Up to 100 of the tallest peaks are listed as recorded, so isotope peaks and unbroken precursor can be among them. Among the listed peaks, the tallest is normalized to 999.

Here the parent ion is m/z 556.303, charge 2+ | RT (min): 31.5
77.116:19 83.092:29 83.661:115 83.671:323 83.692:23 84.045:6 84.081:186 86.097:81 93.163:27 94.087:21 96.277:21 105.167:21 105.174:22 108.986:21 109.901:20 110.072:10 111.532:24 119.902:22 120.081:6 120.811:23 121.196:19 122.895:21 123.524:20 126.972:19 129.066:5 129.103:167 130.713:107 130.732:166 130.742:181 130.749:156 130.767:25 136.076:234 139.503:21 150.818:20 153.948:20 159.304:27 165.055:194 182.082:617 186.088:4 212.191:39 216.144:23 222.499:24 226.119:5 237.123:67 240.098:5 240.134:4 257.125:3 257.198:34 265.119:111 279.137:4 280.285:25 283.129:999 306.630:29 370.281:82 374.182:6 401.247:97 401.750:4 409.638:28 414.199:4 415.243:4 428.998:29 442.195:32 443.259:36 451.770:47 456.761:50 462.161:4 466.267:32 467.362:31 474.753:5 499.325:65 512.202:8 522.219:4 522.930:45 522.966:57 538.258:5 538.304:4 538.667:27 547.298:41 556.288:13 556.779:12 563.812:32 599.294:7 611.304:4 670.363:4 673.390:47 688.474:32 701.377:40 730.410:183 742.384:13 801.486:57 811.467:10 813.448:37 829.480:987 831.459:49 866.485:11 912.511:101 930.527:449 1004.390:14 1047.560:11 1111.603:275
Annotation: 182.082 -> y1 | 283.129 -> y2 | 257.198 -> b2 | 370.281 -> b3 | 499.325 -> b4 | 673.390 -> b6 | 730.410 -> b7 | 829.480 -> b8 | 415.243 -> b8++ | 930.527 -> b9 | 265.119 -> y2-H2O | 811.467 -> b8-H2O | 912.511 -> b9-H2O | 456.761 -> b9-H2O++ | 801.486 -> a8 | 547.298 -> parent-H2O++ | 1111.603 -> parent | 84.045 -> immonium E-H2O | 84.081 -> immonium K-NH3 | 86.097 -> immonium L/I | 136.076 -> immonium Y
Suggested sequence: KKIESSGVTY (confidence 0.99)
Calculated monoisotopic mass: 1110.5921 Da; Explained intensity: 61%; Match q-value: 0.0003; Protein match: General transcription factor 3C polypeptide 4 (GTF3C4, Q9UKN8); Species: Homo sapiens; Precursor neutral mass: 1110.591 Da

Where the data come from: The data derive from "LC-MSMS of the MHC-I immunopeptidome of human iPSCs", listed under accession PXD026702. The sample originates from Homo sapiens. No protease digestion was performed before the peptides were measured. MS instrument: Q Exactive HF.